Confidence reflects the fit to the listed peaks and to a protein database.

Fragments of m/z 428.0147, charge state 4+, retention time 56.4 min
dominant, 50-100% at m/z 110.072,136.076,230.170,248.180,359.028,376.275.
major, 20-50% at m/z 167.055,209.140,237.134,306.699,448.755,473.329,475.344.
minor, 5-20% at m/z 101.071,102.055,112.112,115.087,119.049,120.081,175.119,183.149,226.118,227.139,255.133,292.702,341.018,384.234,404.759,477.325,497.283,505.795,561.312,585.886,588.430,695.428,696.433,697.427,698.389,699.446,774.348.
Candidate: [TMT6plex]-HVTLSEPQIVK[TMT6plex] [99%]
Precursor mass error: +0.5 ppm
Matched intensity: 40%
Protein: Beta-2-microglobulin (B2M, A0A8C0TD81)
Residues: 110-120
Organism: Canis lupus
Observed mass: 1708.030 Da
Annotation: 101.071 (imm(Q)), 102.055 (imm(E)), 110.072 (imm(H)), 230.170 (tag ion), 376.275 (y1), 384.234 (b5^2+), 448.755 (b6^2+), 475.344 (y2), 497.283 (b7^2+), 561.312 (b8^2+), 588.430 (y3)

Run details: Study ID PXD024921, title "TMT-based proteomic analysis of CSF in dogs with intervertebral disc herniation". The sample originates from Canis lupus familiaris. The peptides come from proteins digested with trypsin. What were the spectra measured on? Q Exactive Plus.